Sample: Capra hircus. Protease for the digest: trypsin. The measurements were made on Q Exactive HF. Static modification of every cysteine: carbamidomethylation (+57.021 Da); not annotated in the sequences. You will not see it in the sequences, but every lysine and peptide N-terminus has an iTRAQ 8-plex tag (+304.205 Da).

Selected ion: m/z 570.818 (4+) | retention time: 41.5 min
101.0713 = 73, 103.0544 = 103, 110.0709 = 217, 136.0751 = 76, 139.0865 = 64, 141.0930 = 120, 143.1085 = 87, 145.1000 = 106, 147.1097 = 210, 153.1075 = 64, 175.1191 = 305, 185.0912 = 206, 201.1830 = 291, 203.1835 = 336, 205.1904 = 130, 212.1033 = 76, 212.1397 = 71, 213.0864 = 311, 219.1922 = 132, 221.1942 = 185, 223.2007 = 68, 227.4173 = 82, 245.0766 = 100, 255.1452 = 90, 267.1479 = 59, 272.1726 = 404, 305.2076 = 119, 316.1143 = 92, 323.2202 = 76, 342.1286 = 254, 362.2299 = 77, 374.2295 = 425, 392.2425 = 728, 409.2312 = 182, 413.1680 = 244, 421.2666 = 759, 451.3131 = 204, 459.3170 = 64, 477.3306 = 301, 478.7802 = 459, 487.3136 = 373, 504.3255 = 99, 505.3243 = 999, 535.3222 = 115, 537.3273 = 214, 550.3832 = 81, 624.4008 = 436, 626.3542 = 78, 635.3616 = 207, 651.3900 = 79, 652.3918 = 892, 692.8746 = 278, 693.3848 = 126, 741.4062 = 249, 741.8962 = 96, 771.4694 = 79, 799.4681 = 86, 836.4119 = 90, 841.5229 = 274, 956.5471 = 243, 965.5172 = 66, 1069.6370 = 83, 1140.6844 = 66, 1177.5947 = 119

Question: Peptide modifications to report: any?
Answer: Yes, deamidation on N10.

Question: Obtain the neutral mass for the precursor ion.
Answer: 2279.243 Da; that is (m/z − 1.00728) times 4.

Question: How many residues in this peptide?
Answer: Its length is 14 residues.

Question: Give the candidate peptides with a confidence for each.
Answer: SLFFPDEAIN[+0.9840]KHPR
Confidence in the match: secure, 99%

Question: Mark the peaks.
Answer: y_1 at 175.12; y_2 at 272.17; y_3 at 409.23; y_4 at 841.52; y_4++ at 421.27; y_5 at 956.55; y_5++ at 478.78; y_6 at 1069.64; y_6++ at 535.32; y_7 at 1140.68; y_8++ at 635.36; y_9++ at 692.87; y_10++ at 741.41; b_1 at 392.24; b_2 at 505.32; b_3 at 652.39; b_4 at 799.47; y_2-NH3 at 255.15; y_8-H2O++ at 626.35; b_2-H2O at 487.31; a_2 at 477.33; a_3 at 624.40; a_4 at 771.47; internal PD-CO at 185.09; internal PD at 213.09; internal DE at 245.08; internal DEA at 316.11; internal PDE at 342.13; internal PDEA at 413.17; immonium H at 110.07

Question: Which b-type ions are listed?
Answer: b1, b2, b3 and b4.